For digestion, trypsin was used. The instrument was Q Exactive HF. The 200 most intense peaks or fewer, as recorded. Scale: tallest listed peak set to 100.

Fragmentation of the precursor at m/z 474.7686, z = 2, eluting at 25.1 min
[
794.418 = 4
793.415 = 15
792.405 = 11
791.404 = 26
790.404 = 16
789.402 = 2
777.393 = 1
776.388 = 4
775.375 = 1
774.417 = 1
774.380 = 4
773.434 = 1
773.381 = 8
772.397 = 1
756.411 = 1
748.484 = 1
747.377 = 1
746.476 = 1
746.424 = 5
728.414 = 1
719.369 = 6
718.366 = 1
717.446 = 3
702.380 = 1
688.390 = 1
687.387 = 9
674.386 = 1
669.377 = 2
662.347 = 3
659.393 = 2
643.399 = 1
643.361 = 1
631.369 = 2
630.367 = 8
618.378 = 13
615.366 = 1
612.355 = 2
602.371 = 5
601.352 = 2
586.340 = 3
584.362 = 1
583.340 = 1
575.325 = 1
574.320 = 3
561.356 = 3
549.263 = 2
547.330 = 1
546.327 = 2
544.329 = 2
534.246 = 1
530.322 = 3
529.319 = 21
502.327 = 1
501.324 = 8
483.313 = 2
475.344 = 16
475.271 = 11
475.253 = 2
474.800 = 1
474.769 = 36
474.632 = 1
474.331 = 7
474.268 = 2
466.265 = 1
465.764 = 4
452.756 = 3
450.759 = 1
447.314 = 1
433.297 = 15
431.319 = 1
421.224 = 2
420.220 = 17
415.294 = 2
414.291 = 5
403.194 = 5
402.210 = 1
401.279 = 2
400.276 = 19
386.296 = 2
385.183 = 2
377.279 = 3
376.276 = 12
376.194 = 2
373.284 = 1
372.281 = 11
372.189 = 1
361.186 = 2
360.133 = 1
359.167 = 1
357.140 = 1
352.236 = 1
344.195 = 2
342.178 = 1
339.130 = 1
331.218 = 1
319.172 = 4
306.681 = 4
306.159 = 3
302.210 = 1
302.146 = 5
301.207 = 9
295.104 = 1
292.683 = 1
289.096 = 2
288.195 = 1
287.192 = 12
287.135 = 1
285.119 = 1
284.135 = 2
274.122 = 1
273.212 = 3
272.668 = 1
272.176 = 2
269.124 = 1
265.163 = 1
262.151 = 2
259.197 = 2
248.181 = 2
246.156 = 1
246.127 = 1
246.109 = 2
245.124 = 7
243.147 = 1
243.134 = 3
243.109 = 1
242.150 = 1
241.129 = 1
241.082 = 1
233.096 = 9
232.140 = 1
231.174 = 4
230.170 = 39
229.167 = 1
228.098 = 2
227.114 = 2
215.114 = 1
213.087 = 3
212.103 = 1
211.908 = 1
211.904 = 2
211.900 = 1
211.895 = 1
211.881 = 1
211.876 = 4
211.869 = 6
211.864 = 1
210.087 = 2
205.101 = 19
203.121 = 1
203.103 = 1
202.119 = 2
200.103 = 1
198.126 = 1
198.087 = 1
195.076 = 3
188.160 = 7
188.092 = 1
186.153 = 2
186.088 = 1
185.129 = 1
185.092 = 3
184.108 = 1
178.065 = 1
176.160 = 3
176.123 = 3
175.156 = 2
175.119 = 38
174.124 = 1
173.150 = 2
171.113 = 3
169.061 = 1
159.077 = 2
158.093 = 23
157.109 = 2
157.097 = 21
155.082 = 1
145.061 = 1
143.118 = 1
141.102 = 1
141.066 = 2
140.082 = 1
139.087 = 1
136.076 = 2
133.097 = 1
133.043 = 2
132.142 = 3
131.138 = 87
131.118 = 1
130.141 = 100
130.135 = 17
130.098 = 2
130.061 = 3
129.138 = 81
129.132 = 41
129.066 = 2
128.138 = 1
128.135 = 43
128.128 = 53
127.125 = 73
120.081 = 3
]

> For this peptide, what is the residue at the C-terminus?
R, arginine.

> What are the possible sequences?
(+229.16)-GLETGSR (prob. 99%)

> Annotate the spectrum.
y1 (175.119); y2 (262.151); y3 (319.172); y4 (420.220); y5 (549.263); y6 (662.347); b1 (287.192); b2 (400.276); b3 (529.319); b4 (630.367); b5 (687.387); b6 (774.417); y1-H2O (157.109); y1-NH3 (158.093); y2-NH3 (245.124); y3-NH3 (302.146); y4-H2O (402.210); y4-NH3 (403.194); b4-H2O (612.355); b5-H2O (669.377); b6-H2O (756.411); a1 (259.197); a2 (372.281); a3 (501.324); a4 (602.371); a5 (659.393); a6 (746.424); p-H2O++ (465.764); p++ (474.769); int TGS-H2O (228.098); int TGS (246.109); whole tag (230.170); reporter (127.125); reporter (128.128); reporter (128.135); reporter (128.138); reporter (129.132); reporter (129.138); reporter (130.135); reporter (130.141); reporter (131.138); reporter isotope (132.142); y1 isotope (176.123); whole tag isotope (231.174); y2-NH3 isotope (246.127); b1 isotope (288.195); a2 isotope (373.284); b2 isotope (401.279); y4 isotope (421.224); p-H2O++ isotope (466.265); p++ isotope (475.271); a3 isotope (502.327); b3 isotope (530.322); b4 isotope (631.369); b5 isotope (688.390)

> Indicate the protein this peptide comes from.
4-hydroxyphenylpyruvate dioxygenase (Hpd, P49429), residues 49 to 55.

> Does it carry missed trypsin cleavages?
No, none.